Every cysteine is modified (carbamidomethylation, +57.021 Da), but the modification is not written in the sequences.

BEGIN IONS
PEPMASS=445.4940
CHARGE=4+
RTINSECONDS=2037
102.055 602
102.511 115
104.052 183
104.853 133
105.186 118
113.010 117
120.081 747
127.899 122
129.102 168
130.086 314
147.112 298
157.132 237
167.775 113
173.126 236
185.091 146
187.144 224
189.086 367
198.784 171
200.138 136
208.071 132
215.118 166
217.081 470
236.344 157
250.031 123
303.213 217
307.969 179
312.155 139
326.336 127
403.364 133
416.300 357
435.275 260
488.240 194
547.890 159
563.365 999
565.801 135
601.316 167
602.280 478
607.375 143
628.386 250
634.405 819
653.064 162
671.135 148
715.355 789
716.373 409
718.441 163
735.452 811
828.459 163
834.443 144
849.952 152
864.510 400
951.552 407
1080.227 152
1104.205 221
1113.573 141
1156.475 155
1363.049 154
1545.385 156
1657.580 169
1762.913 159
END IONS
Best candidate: IAREMNLSETAFIRK (0.99)
PTMs: none
Source protein: Phenazine biosynthesis-like domain-containing protein (PBLD, P30039)
Position in protein: 38-52
Taxon: Homo sapiens
Observed mass: 1777.947 Da
Residues the ladder does not order: I1-M5, L7-S8
Peak identities: 147.112 [y1], 303.213 [y2], 416.300 [y3], 563.365 [y4], 634.405 [y5], 735.452 [y6], 864.510 [y7], 601.316 [b5], 715.355 [b6], 129.102 [y1-18], 130.086 [y1-17], 200.138 [y3-17(2+)], 157.132 [a2], 189.086 [SE-28 internal], 217.081 [SE internal], 102.055 [immonium E], 104.052 [immonium M], 120.081 [immonium F]

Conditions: The sample derives from Homo sapiens. Digested with trypsin. Fragmentation used: HCD.